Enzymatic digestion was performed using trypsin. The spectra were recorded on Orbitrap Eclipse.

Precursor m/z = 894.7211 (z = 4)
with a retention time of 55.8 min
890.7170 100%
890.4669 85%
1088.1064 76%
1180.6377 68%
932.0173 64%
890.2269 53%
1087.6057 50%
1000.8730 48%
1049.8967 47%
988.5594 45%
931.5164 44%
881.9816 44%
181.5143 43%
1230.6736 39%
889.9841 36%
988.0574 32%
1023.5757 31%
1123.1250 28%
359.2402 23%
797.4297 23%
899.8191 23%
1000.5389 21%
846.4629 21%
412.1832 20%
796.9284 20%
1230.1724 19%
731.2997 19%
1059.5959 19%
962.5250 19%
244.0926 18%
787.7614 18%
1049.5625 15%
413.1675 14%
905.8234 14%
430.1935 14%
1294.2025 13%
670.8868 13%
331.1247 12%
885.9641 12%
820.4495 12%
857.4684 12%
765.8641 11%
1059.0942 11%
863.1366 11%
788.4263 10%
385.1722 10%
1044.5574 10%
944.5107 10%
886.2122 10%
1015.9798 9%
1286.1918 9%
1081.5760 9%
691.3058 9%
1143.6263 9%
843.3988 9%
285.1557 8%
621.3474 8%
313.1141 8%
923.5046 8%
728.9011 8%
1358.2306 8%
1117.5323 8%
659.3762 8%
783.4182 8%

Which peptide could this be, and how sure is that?
QDSVFNGLQQVDAGAAIVAVHDSARPLVTAADALR
Confidence in the match: 99%
Close rivals: -

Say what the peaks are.
prec-17^4+ iso1: 890.7170
prec-17^4+: 890.4669
y(22)^2+ iso1: 1088.1064
y(24)^2+: 1180.6377
y(18)^2+ iso1: 932.0173
y(22)^2+: 1087.6057
y(30)^3+ iso1: 1000.8730
y(31)^3+ iso1: 1049.8967
y(19)^2+ iso1: 988.5594
y(18)^2+: 931.5164
y(17)^2+: 881.9816
y(25)^2+ iso1: 1230.6736
y(19)^2+: 988.0574
y(20)^2+: 1023.5757
y(23)^2+: 1123.1250
y(3): 359.2402
y(15)^2+ iso1: 797.4297
y(30)^3+: 1000.5389
y(16)^2+: 846.4629
b(4)-18: 412.1832
y(15)^2+: 796.9284
y(25)^2+: 1230.1724
b(7)-17: 731.2997
y(21)^2+ iso1: 1059.5959
y(29)^3+: 962.5250
b(2): 244.0926
y(31)^3+: 1049.5625
b(4)-17: 413.1675
y(27)^3+: 905.8234
b(4): 430.1935
y(26)^2+: 1294.2025
y(13)^2+: 670.8868
b(3): 331.1247
y(25)^3+: 820.4495
y(21)^2+: 1059.0942
y(26)^3+: 863.1366
b(6): 691.3058
b(8)-18: 843.3988
internal NGL: 285.1557
y(18)^3+: 621.3474
b(3)-18: 313.1141
y(27)^2+: 1358.2306
b(10): 1117.5323

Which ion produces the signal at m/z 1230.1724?
m/z 1230.1724 is y(25)^2+: the last 25 residues (VDAGAAIVAVHDSARPLVTAADALR), charge 2+.

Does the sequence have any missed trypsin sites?
It has none.

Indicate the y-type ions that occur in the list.
y3, y13, y15, y16, y17, y18, y19, y20, y21, y22, y23, y24, y25, y26, y27, y29, y30 and y31.

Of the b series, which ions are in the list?
b2, b3, b4, b6 and b10.